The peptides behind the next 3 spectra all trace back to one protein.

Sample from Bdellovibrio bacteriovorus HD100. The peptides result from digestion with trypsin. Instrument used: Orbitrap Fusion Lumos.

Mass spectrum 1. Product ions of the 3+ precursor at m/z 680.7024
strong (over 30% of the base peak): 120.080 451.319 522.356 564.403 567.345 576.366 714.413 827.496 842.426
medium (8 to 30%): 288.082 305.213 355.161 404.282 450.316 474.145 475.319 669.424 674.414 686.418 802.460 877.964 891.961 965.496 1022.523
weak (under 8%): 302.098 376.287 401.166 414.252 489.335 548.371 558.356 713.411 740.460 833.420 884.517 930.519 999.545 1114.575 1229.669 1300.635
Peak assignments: y1 at 451.319, y2 at 522.356, y3 at 669.424, y4 at 740.460, b1 at 404.282, b2 at 567.345, b3 at 714.413, b4 at 827.496, b5 at 884.517, b6 at 999.545, b7 at 1114.575, b9 at 1300.635, a1 at 376.287, a3 at 686.418, int. GDD at 288.082, int. DDA at 302.098, int. IGDD at 401.166, immonium F at 120.080, intact tag at 305.213
Matches:
  (tmtpro)-VYFIGDDADAFAK(tmtpro) (high)
Probably co-isolated: (tmtpro)-VATPEQVAETHTDVFNILK(tmtpro), charge 4, m/z 680.88; its peaks: b2 at 475.319, y2 at 564.403, b3 at 576.366, b5 at 802.460, b6 at 930.519, b9 at 1229.669

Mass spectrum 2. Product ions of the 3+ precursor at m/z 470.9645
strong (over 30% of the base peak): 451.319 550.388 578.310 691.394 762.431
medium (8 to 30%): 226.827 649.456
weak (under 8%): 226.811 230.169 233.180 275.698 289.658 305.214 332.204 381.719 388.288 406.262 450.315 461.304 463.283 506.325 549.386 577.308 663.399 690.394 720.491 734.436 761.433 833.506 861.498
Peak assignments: y1 at 451.319, y2 at 550.388, y2^2 at 275.698, y3 at 649.456, y4 at 720.491, b1 at 406.262, b2 at 463.283, b3 at 578.310, b4 at 691.394, b5 at 762.431, b6 at 861.498, a4 at 663.399, a5 at 734.436, a6 at 833.506, intact tag at 305.214
Matches:
  (tmtpro)-TGDIAVVK(tmtpro) (high)

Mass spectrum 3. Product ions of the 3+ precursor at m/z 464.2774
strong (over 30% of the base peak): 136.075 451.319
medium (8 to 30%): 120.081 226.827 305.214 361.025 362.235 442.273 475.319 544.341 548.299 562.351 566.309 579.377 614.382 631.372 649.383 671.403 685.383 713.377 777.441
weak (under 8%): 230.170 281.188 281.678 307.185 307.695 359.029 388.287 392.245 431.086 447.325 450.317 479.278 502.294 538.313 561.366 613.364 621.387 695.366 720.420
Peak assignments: y1 at 451.319, y2 at 614.382, y2^2 at 307.695, y3 at 671.403, b1 at 362.235, b2 at 475.319, b3 at 562.351, b4 at 649.383, b5 at 720.420, b6 at 777.441, b3-18 at 544.341, b4-18 at 631.372, a2 at 447.325, a4 at 621.387, immonium Y at 136.075, intact tag at 305.214
Matches:
  (tmtpro)-GLSSAGYK(tmtpro) (high)

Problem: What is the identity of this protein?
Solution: UDP-N-acetylmuramoyl-tripeptide--D-alanyl-D-alanine ligase (murF, Q6MIF5).

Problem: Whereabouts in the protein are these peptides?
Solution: VYFIGDDADAFAK (400-412), GLSSAGYK (413-420), TGDIAVVK (443-450).

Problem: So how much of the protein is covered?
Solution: The peptides include 29 of the 473 residues of the protein (6%).